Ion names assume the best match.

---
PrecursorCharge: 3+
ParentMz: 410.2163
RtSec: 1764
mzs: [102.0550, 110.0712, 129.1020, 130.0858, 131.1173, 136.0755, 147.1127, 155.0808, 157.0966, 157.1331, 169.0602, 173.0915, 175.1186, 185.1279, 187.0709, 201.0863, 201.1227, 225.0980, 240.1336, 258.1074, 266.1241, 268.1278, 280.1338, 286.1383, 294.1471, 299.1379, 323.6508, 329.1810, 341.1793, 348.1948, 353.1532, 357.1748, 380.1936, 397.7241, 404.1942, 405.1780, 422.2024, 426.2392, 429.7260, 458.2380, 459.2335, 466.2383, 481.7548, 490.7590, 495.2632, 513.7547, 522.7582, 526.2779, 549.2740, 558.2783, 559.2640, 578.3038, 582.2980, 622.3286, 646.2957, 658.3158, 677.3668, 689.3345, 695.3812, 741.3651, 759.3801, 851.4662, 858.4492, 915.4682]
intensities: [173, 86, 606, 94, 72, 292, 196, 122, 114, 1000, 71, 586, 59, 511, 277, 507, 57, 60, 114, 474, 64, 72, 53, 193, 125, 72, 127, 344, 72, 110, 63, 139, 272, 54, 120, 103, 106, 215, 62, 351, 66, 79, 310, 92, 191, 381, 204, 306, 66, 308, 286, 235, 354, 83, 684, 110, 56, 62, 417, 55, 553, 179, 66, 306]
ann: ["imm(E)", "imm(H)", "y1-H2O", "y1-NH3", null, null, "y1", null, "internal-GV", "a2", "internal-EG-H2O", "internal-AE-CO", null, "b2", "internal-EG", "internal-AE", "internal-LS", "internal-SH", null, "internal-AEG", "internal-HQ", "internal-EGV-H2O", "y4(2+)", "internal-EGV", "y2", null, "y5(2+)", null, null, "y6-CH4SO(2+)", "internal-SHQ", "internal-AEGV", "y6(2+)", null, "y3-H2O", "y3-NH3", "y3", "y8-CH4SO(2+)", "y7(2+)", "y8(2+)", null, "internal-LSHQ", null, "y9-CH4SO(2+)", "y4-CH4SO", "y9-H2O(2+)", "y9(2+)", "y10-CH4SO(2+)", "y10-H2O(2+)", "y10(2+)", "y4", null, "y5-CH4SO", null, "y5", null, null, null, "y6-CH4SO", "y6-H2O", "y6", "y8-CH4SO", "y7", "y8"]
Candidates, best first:
1) IAEGVLSHQM(+15.99)K (prob. 99%)
Calculated mass: 1227.6282 Da
Mass error: -0.9 ppm
Bond coverage: 10 of 10
Protein match: ERBB-3 BINDING PROTEIN 1 (AXG93_1774s1310, A0A176W361)
Taxon: Marchantia polymorpha

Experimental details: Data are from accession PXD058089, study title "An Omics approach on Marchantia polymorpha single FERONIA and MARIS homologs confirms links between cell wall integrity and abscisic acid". Sampled organism(s): Marchantia polymorpha. The sample: run type: fraction series; material: thallus with rhizoids; pooled conditions: Tak-1, Tak-2, Mpfer-1, Mpmri-1; extract: strong cation exchange fractionation; fraction: SCX fraction 8. Enzyme: trypsin. Mass spectrometer Q Exactive Plus, fragmentation HCD.